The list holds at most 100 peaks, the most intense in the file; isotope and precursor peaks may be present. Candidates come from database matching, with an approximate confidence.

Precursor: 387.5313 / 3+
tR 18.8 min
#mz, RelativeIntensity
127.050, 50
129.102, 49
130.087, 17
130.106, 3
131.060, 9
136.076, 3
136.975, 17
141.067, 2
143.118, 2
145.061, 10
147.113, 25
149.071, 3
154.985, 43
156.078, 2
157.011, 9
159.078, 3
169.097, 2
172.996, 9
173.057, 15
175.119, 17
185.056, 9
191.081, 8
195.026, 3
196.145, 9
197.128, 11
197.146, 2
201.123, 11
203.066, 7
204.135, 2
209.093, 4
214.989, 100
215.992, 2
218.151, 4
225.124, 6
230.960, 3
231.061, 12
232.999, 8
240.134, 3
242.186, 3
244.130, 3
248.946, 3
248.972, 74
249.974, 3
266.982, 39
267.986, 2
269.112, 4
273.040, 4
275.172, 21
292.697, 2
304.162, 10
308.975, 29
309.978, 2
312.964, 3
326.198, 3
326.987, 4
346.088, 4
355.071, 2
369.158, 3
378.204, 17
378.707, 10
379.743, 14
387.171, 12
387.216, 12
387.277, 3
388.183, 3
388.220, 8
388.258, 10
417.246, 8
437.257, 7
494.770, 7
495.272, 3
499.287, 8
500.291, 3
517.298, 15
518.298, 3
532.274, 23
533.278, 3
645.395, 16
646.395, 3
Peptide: GDDDLKELGAK (99%)
Chemical formula: C48H81N13O20 | Precursor error: -0.0 ppm | Intensity explained: 26% | Backbone bonds with an ion: 8 of 10 | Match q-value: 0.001 | Protein match: FAD-dependent oxygenase, putative (AFUA_3G00840, Q4WFW0) | Residues: 37-47
Explained peaks: 147.113 -> y(1), 218.151 -> y(2), 275.172 -> y(3), 517.298 -> y(5), 645.395 -> y(6), 379.743 -> y(7)^2+, 437.257 -> y(8)^2+, 494.770 -> y(9)^2+, 173.057 -> b(2), 129.102 -> y(1)-H2O, 130.087 -> y(1)-NH3, 201.123 -> y(2)-NH3, 499.287 -> y(5)-H2O, 145.061 -> a(2), 346.088 -> DDD internal, 130.106 -> y(1)-H2O 13C, 495.272 -> y(9)^2+ 13C, 500.291 -> y(5)-H2O 13C, 518.298 -> y(5) 13C, 646.395 -> y(6) 13C

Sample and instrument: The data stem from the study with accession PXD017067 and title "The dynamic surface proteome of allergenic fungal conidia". Live conidia washed in ammonium bicarbonate, shaved with trypsin for 5 min, filtered and dried; secreted proteins purified by C4 SPE and digested. Nano-RSLC C18 reversed-phase, Q Exactive Plus/HF, positive mode, Top10 DDA with HCD. Conditions of this sample: material: resting conidia. The protein sample was treated with trypsin for digestion.